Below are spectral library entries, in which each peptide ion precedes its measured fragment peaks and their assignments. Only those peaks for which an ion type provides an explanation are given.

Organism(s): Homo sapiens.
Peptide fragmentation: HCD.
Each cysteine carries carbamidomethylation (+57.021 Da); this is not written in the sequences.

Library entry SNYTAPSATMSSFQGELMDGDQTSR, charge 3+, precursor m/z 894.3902
(120.081, 21) (imm F)
(136.076, 24) (imm Y)
(175.120, 17) (y1+)
(185.056, 8) (b2-NH3+)
(202.083, 54) (b2+)
(262.151, 16) (y2+)
(276.135, 9) (int. FQ)
(357.178, 8) (int. TAPS)
(363.201, 20) (y3+)
(365.147, 17) (b3+)
(448.184, 17) (b4-H2O+)
(491.261, 46) (y4+)
(519.222, 40) (b5-H2O+)
(537.233, 15) (b5+)
(606.288, 14) (y5+)
(663.309, 100) (y6+)
(778.335, 94) (y7+)
(909.376, 76) (y8+)
(1022.460, 32) (y9+)
(1151.498, 8) (y10+)
(1208.526, 38) (y11+)
Estimated confidence: high